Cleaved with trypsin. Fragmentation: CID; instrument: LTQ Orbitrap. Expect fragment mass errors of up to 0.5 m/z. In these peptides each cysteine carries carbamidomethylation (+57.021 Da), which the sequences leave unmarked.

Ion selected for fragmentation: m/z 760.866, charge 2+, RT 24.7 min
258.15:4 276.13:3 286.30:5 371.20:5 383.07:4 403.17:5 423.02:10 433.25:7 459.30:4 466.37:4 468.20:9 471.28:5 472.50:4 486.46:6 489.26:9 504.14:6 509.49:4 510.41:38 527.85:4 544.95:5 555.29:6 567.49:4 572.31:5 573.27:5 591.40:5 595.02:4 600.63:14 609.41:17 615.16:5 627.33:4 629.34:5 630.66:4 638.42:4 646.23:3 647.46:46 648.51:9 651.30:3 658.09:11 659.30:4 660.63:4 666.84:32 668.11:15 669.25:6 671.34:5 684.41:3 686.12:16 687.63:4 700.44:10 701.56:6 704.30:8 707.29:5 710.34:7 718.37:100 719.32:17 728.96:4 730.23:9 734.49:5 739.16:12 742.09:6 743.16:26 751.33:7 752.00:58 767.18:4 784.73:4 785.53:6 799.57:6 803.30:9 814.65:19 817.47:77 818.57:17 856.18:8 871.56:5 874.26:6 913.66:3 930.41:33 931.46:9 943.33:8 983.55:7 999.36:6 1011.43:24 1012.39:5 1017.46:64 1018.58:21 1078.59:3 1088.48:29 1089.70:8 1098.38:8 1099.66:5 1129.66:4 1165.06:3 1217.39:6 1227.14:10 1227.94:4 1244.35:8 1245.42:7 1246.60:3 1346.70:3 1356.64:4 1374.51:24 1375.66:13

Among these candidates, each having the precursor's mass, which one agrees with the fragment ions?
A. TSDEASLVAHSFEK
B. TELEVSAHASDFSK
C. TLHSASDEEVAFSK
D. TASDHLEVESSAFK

Select A (TSDEASLVAHSFEK).

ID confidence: confident
Ion assignments: 258.15 y2-H2O, 423.02 y3, 433.25 b4, 504.14 b5, 510.41 y4, 609.41 y11²⁺, 629.34 y5-H2O, 647.46 y5, 648.51 y5 iso1, 666.84 y12²⁺, 686.12 b7-H2O, 704.30 b7, 718.37 y6, 719.32 y6 iso1, 752.00 prec-H2O²⁺, 803.30 b8, 817.47 y7, 818.57 y7 iso1, 874.26 b9, 930.41 y8, 931.46 y8 iso1, 1011.43 b10, 1012.39 b10 iso1, 1017.46 y9, 1018.58 y9 iso1, 1088.48 y10, 1098.38 b11, 1356.64 b13-H2O, 1374.51 b13, 1375.66 b13 iso1